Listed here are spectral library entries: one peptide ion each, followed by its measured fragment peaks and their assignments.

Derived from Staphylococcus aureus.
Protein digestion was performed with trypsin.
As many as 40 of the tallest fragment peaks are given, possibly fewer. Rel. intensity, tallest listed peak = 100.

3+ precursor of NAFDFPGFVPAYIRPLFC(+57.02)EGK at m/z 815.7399
[
(186.087; 25) (b2)
(199.181; 4)
(204.135; 6) (y2)
(261.123; 4)
(262.119; 5)
(263.103; 8) (int FD)
(274.118; 5)
(274.155; 5)
(288.134; 7)
(302.150; 46) (int FPG)
(316.130; 7) (b3-NH3)
(333.155; 20) (b3)
(334.137; 7)
(373.224; 28)
(401.218; 22) (int PGFV)
(431.155; 7) (b4-NH3)
(435.202; 5)
(448.183; 22) (b4)
(550.230; 8)
(564.248; 4)
(617.658; 5)
(725.882; 37) (y12++)
(775.416; 8) (y13++)
(850.415; 6) (y7)
(877.457; 10) (y15++)
(925.986; 46) (y16++)
(942.505; 5)
(999.526; 8) (y17++)
(1001.559; 4)
(1006.510; 7) (y8)
(1057.039; 5) (b18++)
(1057.538; 9) (b18++ iso1)
(1119.602; 6) (y9)
(1130.581; 5) (y19++)
(1282.666; 5) (y10)
(1322.667; 5)
(1353.705; 6) (y11)
(1433.735; 4) (y12-NH3)
(1450.753; 100) (y12)
(1549.829; 5) (y13)
]
Conf.: 99%

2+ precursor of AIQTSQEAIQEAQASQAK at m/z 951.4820
[
(157.134; 52) (a2)
(185.129; 35) (b2)
(212.103; 22) (int QT-H2O)
(213.087; 10)
(218.150; 22) (y2)
(230.114; 27) (int QT)
(242.149; 12) (int IQ)
(313.187; 58) (b3)
(329.145; 13) (int QEA)
(346.209; 16) (y3)
(396.224; 12) (b4-H2O)
(414.235; 28) (b4)
(433.241; 56) (y4)
(465.244; 10)
(483.256; 24) (b5-H2O)
(504.279; 49) (y5)
(517.226; 11)
(615.312; 11) (y6-NH3)
(628.260; 15)
(630.310; 11)
(632.337; 38) (y6)
(645.284; 11)
(703.374; 56) (y7)
(740.360; 13) (b7-H2O)
(741.347; 11) (b7-NH3)
(758.368; 24) (b7)
(811.390; 11) (b8-H2O)
(829.406; 24) (b8)
(832.416; 51) (y8)
(850.416; 18) (y16-H2O++)
(942.481; 24)
(943.452; 43) (y9-NH3)
(960.475; 100) (y9)
(1073.562; 67) (y10)
(1144.597; 79) (y11)
(1273.641; 55) (y12)
(1384.680; 18) (y13-NH3)
(1401.700; 28) (y13)
(1488.734; 48) (y14)
(1589.784; 44) (y15)
]
Conf.: 99%